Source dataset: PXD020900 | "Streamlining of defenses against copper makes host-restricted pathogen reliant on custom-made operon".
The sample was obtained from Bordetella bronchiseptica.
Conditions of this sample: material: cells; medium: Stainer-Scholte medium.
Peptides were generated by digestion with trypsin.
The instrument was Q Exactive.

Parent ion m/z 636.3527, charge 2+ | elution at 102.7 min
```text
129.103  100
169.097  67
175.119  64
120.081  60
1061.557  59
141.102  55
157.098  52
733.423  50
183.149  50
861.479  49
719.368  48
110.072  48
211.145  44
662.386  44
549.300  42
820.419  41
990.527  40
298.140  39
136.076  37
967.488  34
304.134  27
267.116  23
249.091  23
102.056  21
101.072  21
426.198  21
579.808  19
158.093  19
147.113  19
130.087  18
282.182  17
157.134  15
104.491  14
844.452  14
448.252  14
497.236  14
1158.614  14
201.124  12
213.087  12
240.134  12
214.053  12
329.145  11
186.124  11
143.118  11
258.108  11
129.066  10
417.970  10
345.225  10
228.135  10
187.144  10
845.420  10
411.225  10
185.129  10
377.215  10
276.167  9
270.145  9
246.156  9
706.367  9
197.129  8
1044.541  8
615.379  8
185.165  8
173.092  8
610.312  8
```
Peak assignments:
101.072 → Imm-Q
102.056 → Imm-E
158.093 → y1-NH3
175.119 → y1
183.149 → a2
211.145 → b2
276.167 → y2
282.182 → b3
298.140 → internal PAE
329.145 → internal AEQ
377.215 → y3
411.225 → b4
426.198 → internal PAEQ
448.252 → y4
497.236 → internal PAEQA
549.300 → y5
579.808 → y11++
662.386 → y6
733.423 → y7
844.452 → y8-NH3
861.479 → y8
990.527 → y9
1044.541 → y10-NH3
1061.557 → y10
1158.614 → y11
Assignment: LPAEQALTATTR
Conf.: firm, 99%
Competing matches: none
Modifications: none; Molecular formula: C54H94N16O19; Calculated monoisotopic mass: 1270.6881 Da; Explained intensity: 44%; Bond coverage: 11 of 11; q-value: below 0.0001; From protein: TIM-barrel signal transduction protein (L490_3127, A0ABR4RAB2); Residues: 258-269; Protein's organism: Bordetella bronchiseptica; Residues the ladder does not order: none